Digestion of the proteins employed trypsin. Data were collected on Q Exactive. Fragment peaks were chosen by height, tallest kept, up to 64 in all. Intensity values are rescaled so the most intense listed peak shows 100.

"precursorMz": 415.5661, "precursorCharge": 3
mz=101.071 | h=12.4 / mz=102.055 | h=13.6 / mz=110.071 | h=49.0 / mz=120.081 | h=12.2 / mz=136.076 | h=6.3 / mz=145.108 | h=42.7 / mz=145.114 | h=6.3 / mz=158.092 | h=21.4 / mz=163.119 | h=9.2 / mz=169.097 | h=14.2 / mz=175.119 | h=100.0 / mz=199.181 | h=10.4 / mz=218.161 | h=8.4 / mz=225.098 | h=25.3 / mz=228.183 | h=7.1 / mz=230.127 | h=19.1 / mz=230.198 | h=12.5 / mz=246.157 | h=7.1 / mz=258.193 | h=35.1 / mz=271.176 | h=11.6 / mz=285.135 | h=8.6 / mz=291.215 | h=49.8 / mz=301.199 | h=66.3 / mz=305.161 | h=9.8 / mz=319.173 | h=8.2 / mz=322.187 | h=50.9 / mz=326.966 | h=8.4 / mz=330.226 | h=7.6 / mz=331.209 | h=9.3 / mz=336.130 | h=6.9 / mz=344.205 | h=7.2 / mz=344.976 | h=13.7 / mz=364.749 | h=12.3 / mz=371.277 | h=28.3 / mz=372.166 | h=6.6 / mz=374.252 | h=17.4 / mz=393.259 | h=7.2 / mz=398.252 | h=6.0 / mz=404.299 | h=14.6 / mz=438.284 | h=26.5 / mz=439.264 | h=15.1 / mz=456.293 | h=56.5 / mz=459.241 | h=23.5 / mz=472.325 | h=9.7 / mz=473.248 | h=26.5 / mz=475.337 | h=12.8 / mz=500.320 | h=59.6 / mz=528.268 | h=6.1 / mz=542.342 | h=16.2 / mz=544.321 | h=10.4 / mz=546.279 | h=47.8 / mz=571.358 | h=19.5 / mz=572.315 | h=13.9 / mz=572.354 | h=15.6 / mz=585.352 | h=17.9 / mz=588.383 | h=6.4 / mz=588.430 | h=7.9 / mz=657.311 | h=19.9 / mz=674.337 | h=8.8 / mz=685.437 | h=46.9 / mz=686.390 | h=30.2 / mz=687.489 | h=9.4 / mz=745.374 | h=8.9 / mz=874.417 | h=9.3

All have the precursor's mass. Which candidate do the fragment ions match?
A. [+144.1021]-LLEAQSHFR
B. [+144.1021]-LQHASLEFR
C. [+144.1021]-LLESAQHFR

Option A. Number of matched b and y ions: 11 for A, 3 for B and 9 for C.

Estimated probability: 99%
Annotated peaks:
101.07,Q immonium
102.06,E immonium
110.07,H immonium
120.08,F immonium
145.11,tag ion
158.09,y1-NH3
175.12,y1
225.10,SH internal
230.13,y3(2+)
230.20,a1
258.19,b1
285.14,HF internal
305.16,y2-NH3
322.19,y2
371.28,b2
372.17,SHF internal
472.33,a3
500.32,b3
528.27,y4-H2O
546.28,y4
571.36,b4
657.31,y5-NH3
674.34,y5
745.37,y6
874.42,y7